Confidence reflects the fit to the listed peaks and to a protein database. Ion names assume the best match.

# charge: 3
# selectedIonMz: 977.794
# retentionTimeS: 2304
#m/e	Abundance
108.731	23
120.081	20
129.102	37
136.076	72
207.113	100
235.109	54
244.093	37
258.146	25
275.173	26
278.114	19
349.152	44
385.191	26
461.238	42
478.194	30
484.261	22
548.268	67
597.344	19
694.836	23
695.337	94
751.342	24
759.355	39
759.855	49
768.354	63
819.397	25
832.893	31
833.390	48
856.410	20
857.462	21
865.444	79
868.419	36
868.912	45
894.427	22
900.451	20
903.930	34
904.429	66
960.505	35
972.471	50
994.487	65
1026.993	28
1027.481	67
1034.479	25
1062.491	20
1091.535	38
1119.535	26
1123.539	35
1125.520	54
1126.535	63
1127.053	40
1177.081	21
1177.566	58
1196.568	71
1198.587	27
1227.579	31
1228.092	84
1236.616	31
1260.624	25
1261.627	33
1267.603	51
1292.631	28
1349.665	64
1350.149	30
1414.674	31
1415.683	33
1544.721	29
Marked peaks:
y2 275.173
y4 461.238
y5 548.268
y6 695.337
y8 865.444
y9 994.487
y10 1125.520
y11 1196.568
y12 1267.603
y13 1414.674
y18++ 1026.993
y20++ 1126.535
y21++ 1177.081
b2 235.109
b3 349.152
b4 478.194
b10 1123.539
b12++ 694.836
b13++ 759.355
b14++ 832.893
b15++ 868.419
b16++ 903.930
b19++ 1062.491
y1-H2O 129.102
y2-NH3 258.146
a2 207.113
internal-NE 244.093
internal-YN 278.114
imm F 120.081
imm Y 136.076
b13++ M+1 759.855
b14++ M+1 833.390
b16++ M+1 904.429
y13 M+1 1415.683
Candidates:
* AYNETTAKPFHQEFAAMEGLFSGEQK (prob. 99%)
PTMs: none
Formula: C131H191N33O42S
Monoisotopic mass: 2930.3545 Da
Intensity explained: 59%
Bonds covered: 19 of 25
Measured neutral mass: 2930.360 Da

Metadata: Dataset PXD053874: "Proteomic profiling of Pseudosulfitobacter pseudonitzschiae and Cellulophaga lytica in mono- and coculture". The study covers Cellulophaga lytica and Pseudosulfitobacter pseudonitzschiae. Conditions of this sample: material: cells from agar colonies; medium: RMAR agar (1.2% agar). The peptides come from proteins digested with trypsin. For these measurements the instrument was Orbitrap Exploris 480 and fragmentation was done by HCD.